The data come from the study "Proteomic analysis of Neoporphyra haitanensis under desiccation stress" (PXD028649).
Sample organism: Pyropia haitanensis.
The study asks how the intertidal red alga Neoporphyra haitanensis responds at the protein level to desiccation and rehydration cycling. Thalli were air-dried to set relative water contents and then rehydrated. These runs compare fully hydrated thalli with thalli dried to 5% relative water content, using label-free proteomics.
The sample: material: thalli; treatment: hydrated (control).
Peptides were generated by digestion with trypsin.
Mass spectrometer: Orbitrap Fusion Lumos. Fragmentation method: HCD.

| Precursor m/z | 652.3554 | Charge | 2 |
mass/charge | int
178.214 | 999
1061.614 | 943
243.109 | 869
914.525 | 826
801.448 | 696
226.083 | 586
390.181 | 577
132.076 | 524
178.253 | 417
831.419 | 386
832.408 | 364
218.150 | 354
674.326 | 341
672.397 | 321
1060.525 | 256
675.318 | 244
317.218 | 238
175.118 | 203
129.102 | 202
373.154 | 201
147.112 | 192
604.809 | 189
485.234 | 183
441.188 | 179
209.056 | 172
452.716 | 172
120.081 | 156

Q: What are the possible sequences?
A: NQFLENQLVAK
Confidence: 99%
Runners-up: none found

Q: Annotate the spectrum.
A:
120.081  immonium F
129.102  y1-H2O
147.112  y1
218.150  y2
226.083  b2-NH3
243.109  b2
317.218  y3
373.154  b3-NH3
390.181  b3
485.234  int LENQ
672.397  y6
801.448  y7
914.525  y8
1061.614  y9

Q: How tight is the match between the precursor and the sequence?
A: The calculated value is m/z 652.3539, and the resulting error is +2.3 ppm.

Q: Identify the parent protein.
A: Uncharacterized protein (I4F81_004421, A0ACC3BUX2, Pyropia yezoensis), residues 40 to 50.

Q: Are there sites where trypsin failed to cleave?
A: Missed sites: 0.